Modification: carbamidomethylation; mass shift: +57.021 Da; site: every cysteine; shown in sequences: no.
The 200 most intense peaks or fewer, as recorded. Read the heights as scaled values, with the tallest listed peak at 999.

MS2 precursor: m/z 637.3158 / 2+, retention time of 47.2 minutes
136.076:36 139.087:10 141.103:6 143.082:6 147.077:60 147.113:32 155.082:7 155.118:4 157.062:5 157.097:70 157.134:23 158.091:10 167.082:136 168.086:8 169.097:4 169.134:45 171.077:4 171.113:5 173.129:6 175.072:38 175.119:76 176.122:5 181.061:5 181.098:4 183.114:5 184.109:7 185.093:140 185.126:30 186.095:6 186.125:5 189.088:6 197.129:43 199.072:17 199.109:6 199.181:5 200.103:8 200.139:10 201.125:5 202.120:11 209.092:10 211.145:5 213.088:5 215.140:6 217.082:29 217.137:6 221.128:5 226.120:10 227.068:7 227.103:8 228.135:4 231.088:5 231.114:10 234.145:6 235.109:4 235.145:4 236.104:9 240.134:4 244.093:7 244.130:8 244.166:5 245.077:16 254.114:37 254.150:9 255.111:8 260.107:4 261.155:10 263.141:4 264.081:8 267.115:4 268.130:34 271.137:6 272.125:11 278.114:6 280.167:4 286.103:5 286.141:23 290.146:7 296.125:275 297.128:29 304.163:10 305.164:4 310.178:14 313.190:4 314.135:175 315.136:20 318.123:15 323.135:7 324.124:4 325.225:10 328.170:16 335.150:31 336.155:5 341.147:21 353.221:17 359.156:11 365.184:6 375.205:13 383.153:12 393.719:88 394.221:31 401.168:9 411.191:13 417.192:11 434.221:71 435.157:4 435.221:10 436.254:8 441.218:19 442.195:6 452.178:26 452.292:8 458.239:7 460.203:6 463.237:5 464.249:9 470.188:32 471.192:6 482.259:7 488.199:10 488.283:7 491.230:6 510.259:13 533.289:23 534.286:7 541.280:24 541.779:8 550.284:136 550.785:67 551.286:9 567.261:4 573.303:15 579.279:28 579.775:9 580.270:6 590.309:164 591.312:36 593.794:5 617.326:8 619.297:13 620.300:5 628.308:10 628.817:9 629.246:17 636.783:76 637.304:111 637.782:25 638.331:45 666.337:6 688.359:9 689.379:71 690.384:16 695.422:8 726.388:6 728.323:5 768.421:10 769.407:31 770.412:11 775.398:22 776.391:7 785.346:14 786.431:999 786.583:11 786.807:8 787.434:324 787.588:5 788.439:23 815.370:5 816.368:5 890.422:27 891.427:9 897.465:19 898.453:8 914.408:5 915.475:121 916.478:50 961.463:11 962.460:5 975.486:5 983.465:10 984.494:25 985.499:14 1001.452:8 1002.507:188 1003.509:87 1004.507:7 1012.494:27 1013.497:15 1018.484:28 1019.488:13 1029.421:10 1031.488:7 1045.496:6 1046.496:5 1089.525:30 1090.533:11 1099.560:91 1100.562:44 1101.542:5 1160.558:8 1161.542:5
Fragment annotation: [(175.119, "y(1)"), (335.150, "y(2)"), (434.221, "y(3)"), (533.289, "y(4)"), (590.309, "y(5)"), (689.379, "y(6)"), (786.431, "y(7)"), (393.719, "y(7) 2+"), (915.475, "y(8)"), (458.239, "y(8) 2+"), (1002.507, "y(9)"), (1099.560, "y(10)"), (550.284, "y(10) 2+"), (593.794, "y(11) 2+"), (175.072, "b(2)"), (272.125, "b(3)"), (359.156, "b(4)"), (488.199, "b(5)"), (158.091, "y(1)-NH3"), (318.123, "y(2)-NH3"), (417.192, "y(3)-NH3"), (769.407, "y(7)-NH3"), (897.465, "y(8)-H2O"), (898.453, "y(8)-NH3"), (984.494, "y(9)-H2O"), (541.280, "y(10)-H2O 2+"), (157.062, "b(2)-H2O"), (254.114, "b(3)-H2O"), (341.147, "b(4)-H2O"), (470.188, "b(5)-H2O"), (147.077, "a(2)"), (244.130, "a(3)"), (460.203, "a(5)"), (628.308, "prec-H2O 2+"), (157.097, "int(VG)"), (167.082, "int(SP-H2O)"), (169.134, "int(PV-CO)"), (185.093, "int(SP)"), (189.088, "int(SE-CO)"), (197.129, "int(PV)"), (199.072, "int(SE-H2O)"), (199.109, "int(EP-CO)"), (209.092, "int(EP-H2O)"), (217.082, "int(SE)"), (227.103, "int(EP)"), (254.150, "int(PVG)"), (260.107, "int(VC)"), (296.125, "int(PSE-H2O)"), (314.135, "int(PSE)"), (353.221, "int(PVGV)"), (401.168, "int(SPSE)"), (411.191, "int(PSEP)"), (452.292, "int(PVGVV)"), (510.259, "int(PSEPV)"), (168.086, "int(SP-H2O) isotope"), (176.122, "y(1) isotope"), (186.095, "int(SP) isotope"), (297.128, "int(PSE-H2O) isotope"), (315.136, "int(PSE) isotope"), (336.155, "y(2) isotope"), (394.221, "y(7) 2+ isotope"), (435.221, "y(3) isotope"), (471.192, "b(5)-H2O isotope"), (541.779, "y(10)-H2O 2+ isotope"), (550.785, "y(10) 2+ isotope"), (551.286, "y(10) 2+ 2nd isotope"), (591.312, "y(5) isotope"), (690.384, "y(6) isotope"), (770.412, "y(7)-NH3 isotope"), (787.434, "y(7) isotope"), (788.439, "y(7) 2nd isotope"), (916.478, "y(8) isotope"), (985.499, "y(9)-H2O isotope"), (1003.509, "y(9) isotope"), (1004.507, "y(9) 2nd isotope"), (1100.562, "y(10) isotope")]
Peptide: SSPSEPVGVVCR
How sure: 0.99
Molecular formula: C52H88N16O19S | Theoretical neutral mass: 1272.6132 Da | Matched intensity: 75% | Taxon: Bombyx mori | Precursor neutral mass: 1272.617 Da

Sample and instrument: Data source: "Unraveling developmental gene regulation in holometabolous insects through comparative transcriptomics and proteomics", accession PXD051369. The sample comes from Bombyx mori. Conditions of this sample: material: whole animal; time: pupa, day 3 post-pupation; stage: pupa. Digested with trypsin. Setup: Orbitrap Exploris 480, HCD.